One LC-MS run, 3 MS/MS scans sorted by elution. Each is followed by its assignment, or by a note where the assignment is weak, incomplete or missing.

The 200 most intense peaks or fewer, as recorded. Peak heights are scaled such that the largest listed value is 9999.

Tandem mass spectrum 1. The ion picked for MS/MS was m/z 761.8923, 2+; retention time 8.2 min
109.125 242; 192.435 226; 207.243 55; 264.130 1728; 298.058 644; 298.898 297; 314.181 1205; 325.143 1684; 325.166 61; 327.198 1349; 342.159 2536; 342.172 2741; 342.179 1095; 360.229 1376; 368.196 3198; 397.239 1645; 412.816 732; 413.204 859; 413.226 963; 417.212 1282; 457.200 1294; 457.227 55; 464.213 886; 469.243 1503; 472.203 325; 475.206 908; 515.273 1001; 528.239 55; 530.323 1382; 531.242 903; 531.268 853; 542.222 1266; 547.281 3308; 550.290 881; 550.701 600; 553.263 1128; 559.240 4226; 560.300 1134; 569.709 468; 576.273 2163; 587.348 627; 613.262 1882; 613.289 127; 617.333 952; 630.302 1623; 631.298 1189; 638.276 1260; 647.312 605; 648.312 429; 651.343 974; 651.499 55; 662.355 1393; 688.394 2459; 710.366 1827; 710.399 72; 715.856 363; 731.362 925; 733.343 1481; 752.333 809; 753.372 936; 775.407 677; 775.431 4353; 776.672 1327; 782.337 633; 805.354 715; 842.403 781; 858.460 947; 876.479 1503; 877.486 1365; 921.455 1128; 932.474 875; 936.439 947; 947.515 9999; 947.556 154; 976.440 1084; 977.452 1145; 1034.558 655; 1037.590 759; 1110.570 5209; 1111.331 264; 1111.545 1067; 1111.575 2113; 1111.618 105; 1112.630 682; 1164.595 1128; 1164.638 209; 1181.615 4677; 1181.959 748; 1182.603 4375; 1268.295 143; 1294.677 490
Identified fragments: a3 314.181, b3-NH3 325.143, b3 342.179, y3 360.229, y5 530.323, y11-NH3^2 547.281, b5-NH3 559.240, b5 576.273, y6 587.348, b6 647.312, b6+i 648.312, y7 688.394, precursor-NH3^2 753.372, y8 775.431, y9-H2O 858.460, y9 876.479, y9+i 877.486, b9 936.439, y10 947.515, b10-NH3 976.440, y11 1110.570, y11+i 1111.575, y12-NH3 1164.595, y12 1181.615, y13 1294.677
First choice: (cam)-GNLAYATSTGGIVNK 0.70

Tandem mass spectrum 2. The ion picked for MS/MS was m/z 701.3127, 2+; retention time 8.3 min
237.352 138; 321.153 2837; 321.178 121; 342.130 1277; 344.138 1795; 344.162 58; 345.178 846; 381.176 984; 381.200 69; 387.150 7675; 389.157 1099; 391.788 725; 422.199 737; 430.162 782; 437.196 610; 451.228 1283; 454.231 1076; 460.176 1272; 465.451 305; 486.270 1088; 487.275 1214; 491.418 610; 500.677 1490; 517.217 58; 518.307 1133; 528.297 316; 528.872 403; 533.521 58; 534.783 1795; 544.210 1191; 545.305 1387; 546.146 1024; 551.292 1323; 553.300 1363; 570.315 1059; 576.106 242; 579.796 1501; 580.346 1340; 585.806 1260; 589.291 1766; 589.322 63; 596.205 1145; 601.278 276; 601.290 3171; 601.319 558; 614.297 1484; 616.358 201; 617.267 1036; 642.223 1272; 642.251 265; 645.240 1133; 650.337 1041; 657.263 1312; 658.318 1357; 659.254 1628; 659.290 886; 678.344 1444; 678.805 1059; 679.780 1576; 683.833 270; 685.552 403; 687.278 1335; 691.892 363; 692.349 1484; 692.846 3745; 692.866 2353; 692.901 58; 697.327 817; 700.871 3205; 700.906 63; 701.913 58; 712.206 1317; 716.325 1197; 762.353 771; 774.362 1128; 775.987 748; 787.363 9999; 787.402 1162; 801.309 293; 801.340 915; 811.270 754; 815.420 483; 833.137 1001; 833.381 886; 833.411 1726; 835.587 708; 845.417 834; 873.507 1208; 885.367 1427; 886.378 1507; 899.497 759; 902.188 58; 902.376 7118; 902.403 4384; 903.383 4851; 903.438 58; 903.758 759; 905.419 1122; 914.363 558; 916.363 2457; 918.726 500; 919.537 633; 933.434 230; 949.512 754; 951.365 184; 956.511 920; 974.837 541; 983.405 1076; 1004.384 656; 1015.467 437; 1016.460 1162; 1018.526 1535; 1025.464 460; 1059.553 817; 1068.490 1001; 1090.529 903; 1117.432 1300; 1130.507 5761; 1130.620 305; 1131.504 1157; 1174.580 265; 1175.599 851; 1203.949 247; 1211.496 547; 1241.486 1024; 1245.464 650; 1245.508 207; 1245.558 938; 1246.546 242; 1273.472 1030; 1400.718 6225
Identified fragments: b3 387.150, y4 486.270, internal-WDQN 544.210, y5 601.290, y6 787.363, b6 801.340, y7-NH3 885.367, y7 902.403, b7 916.363, y8 1015.467, y9 1130.507, y9+i 1131.504, y10 1245.558
First choice: (cam)-VDDIDWDQNPK 0.75; alternatively VD(cam)DIDWDQNPK 0.10
The site of the modification is ambiguous.

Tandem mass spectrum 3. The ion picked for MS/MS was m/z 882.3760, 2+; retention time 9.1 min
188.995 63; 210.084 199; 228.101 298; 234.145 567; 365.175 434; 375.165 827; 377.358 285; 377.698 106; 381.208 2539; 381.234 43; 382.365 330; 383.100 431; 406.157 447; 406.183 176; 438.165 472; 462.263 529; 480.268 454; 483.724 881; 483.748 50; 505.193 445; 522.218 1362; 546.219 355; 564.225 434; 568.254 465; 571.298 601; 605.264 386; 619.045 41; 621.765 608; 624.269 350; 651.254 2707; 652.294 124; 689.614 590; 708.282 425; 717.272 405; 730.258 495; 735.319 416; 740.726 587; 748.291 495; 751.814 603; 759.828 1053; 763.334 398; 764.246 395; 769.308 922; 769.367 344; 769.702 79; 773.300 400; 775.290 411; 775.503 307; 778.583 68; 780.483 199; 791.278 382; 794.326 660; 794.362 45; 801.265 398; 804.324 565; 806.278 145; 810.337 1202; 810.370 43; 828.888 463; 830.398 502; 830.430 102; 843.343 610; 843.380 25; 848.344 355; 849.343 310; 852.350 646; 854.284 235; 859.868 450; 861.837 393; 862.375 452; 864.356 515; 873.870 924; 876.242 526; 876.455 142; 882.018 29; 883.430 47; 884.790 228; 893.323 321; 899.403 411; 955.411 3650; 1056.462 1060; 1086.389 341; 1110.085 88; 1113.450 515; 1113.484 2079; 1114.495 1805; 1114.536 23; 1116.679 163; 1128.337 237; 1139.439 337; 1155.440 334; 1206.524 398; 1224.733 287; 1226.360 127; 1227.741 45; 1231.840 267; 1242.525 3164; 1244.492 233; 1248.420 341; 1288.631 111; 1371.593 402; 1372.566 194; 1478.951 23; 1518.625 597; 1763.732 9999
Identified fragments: b2-H2O 228.101, y2 234.145, a3 365.175, b3-H2O 375.165, y3 381.208, internal-FEE 406.157, y4-H2O 462.263, b4 522.218, y11^2 621.765, b5 651.254, b6 708.282, y13^2 759.828, y6 769.367, y14-H2O^2 794.326, b8-H2O 848.344, b8-H2O+i 849.343, precursor-NH3^2 873.870, y8 955.411, y9 1056.462, y10 1113.484, y10+i 1114.495, b10 1155.440, y11 1242.525, y12 1371.593, y13 1518.625, precursor 1763.732
First choice: (cam)-TSFEEGTGEC(cam)EVFSK 0.70

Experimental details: The biological material was derived from Mus musculus. Digestion was done with trypsin.